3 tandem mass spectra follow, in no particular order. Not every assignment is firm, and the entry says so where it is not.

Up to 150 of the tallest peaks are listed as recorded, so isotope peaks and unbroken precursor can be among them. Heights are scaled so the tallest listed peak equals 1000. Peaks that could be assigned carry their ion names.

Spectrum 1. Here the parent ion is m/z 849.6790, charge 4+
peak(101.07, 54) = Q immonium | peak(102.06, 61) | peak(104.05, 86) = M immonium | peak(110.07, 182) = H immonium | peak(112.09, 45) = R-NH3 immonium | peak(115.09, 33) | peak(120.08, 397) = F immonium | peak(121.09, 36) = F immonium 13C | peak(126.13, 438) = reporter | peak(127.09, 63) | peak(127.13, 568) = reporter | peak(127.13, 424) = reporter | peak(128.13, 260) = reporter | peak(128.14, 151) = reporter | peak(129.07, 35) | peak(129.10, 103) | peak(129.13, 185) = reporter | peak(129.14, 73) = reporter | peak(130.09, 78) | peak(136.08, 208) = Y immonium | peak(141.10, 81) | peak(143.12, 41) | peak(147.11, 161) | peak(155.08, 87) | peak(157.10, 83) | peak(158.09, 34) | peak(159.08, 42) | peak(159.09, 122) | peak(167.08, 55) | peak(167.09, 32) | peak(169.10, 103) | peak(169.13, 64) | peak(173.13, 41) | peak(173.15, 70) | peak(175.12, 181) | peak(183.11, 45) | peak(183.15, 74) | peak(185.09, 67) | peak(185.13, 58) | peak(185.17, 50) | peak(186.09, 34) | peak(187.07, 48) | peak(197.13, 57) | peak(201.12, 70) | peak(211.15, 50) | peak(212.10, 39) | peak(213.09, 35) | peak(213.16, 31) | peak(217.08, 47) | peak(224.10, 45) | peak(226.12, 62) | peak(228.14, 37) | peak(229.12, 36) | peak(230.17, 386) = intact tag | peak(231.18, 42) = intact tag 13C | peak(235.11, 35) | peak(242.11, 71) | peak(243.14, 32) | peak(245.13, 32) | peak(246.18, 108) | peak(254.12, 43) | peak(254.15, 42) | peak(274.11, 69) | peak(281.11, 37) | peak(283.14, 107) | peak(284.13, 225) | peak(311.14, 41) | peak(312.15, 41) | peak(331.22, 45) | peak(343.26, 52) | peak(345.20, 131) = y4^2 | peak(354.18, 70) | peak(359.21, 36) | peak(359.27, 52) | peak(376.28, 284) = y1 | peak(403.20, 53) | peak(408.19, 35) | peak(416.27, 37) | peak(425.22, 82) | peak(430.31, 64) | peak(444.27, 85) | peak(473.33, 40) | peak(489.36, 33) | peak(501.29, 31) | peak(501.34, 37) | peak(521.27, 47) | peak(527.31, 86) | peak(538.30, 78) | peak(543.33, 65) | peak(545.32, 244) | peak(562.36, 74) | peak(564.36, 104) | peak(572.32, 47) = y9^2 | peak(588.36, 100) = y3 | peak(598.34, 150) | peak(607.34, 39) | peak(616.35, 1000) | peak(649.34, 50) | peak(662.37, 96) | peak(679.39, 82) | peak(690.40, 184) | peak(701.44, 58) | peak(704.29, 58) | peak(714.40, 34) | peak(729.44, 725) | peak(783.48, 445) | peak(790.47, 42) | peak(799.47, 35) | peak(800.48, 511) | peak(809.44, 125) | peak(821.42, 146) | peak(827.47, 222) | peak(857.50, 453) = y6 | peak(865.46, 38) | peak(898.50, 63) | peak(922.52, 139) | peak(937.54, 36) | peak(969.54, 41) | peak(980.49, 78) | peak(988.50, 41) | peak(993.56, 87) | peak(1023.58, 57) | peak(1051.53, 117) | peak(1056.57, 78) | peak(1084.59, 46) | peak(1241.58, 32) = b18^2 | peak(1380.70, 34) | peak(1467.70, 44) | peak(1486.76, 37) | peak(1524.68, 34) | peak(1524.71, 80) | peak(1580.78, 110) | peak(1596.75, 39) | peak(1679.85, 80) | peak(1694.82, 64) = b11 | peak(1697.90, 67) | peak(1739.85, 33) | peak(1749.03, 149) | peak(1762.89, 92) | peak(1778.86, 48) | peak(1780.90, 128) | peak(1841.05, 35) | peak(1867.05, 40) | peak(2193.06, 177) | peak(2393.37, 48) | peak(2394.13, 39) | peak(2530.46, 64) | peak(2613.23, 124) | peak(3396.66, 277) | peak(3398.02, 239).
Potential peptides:
1. [TMT6plex]-M[Oxidation]SDFYRQLHRDAVDLC[Carbamidomethyl]QTGPATPDK[TMT6plex] (more likely than not)

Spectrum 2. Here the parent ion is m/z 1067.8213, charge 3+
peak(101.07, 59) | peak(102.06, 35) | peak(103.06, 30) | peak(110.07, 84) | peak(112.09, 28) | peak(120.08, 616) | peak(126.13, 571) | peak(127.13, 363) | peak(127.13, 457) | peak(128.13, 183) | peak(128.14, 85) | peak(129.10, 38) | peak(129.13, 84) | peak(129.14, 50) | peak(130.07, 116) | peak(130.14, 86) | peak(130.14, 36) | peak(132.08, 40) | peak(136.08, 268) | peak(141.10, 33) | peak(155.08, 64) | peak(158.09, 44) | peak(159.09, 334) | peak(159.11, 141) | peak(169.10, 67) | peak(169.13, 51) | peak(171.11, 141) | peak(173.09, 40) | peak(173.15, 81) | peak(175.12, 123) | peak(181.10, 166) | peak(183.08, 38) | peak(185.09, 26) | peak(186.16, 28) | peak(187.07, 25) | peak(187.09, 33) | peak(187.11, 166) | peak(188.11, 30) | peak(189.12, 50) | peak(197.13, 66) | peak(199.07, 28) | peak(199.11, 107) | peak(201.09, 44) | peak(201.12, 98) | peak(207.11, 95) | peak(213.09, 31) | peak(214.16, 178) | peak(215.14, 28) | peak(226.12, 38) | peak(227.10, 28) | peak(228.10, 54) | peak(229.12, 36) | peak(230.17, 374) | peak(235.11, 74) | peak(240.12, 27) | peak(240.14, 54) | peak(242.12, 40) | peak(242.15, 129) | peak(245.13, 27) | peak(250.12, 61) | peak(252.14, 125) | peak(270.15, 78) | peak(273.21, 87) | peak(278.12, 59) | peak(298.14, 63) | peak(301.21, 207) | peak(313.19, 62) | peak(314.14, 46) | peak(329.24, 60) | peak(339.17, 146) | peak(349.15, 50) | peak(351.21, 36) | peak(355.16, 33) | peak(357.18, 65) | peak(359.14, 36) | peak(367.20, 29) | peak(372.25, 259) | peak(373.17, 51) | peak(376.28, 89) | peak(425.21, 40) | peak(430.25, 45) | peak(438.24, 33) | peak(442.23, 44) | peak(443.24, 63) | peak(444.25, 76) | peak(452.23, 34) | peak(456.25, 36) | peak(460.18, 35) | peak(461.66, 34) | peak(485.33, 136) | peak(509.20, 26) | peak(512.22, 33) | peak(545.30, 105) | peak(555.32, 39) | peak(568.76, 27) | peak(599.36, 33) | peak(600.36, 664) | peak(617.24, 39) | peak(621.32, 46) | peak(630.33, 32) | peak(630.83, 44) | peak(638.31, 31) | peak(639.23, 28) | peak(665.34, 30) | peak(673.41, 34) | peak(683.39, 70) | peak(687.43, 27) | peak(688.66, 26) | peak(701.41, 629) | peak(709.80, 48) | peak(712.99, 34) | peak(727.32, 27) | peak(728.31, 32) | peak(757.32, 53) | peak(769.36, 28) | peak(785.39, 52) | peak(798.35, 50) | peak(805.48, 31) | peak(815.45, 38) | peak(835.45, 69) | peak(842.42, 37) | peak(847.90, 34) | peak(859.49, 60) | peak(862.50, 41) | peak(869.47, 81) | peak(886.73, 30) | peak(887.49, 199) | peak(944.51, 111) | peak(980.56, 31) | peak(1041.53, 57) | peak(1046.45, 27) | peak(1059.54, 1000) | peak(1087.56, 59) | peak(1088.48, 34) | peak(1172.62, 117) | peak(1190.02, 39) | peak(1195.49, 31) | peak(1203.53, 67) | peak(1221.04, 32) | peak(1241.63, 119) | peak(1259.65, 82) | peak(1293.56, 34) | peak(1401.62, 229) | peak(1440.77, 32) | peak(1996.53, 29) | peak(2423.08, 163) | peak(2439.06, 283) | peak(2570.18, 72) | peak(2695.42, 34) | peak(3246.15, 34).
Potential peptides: unassigned

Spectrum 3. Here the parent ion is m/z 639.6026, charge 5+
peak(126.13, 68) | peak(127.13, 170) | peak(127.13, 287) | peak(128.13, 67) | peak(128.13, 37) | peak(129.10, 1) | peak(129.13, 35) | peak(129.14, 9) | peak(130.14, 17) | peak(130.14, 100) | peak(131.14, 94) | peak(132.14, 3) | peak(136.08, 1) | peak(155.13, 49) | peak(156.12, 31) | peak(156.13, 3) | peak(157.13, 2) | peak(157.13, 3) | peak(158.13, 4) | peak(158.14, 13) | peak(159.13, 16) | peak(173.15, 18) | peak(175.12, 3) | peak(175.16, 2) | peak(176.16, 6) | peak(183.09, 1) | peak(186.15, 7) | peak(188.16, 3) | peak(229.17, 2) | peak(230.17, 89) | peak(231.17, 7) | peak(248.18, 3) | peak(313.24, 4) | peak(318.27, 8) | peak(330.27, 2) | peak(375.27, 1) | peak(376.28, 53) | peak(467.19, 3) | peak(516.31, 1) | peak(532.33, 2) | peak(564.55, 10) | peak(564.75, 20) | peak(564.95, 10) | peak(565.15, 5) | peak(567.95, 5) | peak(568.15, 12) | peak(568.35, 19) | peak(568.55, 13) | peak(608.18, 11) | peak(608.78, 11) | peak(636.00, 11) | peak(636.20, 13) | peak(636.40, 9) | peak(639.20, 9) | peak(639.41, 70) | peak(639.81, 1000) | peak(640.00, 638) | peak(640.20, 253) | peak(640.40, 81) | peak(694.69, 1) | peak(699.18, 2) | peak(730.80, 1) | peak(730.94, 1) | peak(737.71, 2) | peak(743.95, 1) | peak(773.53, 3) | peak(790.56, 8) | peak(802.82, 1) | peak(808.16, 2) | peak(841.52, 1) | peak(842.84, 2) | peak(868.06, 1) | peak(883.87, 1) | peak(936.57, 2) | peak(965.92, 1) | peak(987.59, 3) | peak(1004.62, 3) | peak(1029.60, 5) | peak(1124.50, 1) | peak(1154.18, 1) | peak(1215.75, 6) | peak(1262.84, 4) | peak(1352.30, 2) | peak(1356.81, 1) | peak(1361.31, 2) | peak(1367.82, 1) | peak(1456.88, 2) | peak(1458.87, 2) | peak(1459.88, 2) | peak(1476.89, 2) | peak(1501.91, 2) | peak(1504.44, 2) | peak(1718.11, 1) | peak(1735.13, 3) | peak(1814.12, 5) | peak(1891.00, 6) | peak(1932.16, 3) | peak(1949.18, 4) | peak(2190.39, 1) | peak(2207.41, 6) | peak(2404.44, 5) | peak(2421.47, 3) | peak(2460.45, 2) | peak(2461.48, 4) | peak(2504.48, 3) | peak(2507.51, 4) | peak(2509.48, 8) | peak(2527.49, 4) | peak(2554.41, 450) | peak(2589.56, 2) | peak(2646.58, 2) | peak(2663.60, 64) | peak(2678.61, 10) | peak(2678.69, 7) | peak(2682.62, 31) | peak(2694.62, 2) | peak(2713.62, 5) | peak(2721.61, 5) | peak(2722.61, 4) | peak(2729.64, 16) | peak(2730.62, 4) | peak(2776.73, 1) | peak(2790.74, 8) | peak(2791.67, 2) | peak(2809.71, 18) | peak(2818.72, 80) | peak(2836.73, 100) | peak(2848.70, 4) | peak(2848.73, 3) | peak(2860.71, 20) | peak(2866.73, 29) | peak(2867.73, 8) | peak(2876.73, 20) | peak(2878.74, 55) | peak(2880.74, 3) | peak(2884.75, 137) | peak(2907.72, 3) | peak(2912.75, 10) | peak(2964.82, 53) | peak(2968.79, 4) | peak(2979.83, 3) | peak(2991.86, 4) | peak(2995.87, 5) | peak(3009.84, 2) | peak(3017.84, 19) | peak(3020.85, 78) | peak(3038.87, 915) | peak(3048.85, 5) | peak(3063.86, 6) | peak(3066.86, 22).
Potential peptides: no peptide assigned

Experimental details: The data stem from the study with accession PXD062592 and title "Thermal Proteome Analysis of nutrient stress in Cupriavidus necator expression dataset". Biological source: Cupriavidus necator H16. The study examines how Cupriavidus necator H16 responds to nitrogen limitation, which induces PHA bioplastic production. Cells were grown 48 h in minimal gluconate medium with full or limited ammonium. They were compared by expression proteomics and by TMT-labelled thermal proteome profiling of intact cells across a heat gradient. Digestion: trypsin. Spectra were acquired on Q Exactive. Fragments with a clear isotope pattern were recalculated as singly charged ions.